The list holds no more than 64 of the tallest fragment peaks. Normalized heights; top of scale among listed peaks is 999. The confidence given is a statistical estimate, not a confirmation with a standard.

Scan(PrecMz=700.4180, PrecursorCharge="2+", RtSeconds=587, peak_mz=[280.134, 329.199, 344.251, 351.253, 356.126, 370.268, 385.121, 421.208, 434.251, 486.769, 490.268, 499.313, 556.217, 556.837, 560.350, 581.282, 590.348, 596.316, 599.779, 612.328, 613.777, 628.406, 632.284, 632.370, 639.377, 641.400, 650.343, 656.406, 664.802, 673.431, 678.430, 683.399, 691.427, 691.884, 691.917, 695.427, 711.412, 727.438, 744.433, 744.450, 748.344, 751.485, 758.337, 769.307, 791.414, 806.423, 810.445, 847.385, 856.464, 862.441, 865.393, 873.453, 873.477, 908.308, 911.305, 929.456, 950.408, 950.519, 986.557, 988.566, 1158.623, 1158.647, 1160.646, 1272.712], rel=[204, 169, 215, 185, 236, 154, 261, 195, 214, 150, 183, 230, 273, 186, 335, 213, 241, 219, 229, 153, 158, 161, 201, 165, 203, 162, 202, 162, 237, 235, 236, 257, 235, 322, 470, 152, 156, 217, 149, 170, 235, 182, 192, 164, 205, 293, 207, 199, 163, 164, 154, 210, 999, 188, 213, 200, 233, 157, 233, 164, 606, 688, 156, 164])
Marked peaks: 744.433 is y6 | 873.477 is y7 | 986.557 is y8 | 1158.647 is y10 | 656.406 is b6 | 856.464 is y7-NH3 | 639.377 is b6-NH3
Proposed sequence: KLTALEINQITR (very likely)
Precursor error: +1.4 ppm
Protein's organism: Mus musculus
Precursor neutral mass: 1398.821 Da

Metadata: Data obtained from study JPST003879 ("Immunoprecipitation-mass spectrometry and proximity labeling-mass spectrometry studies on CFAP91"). Sample source (organism): Mus musculus. Experimental condition: method: nanoLC-MS/MS, timsTOF Pro. Digestion was done with trypsin.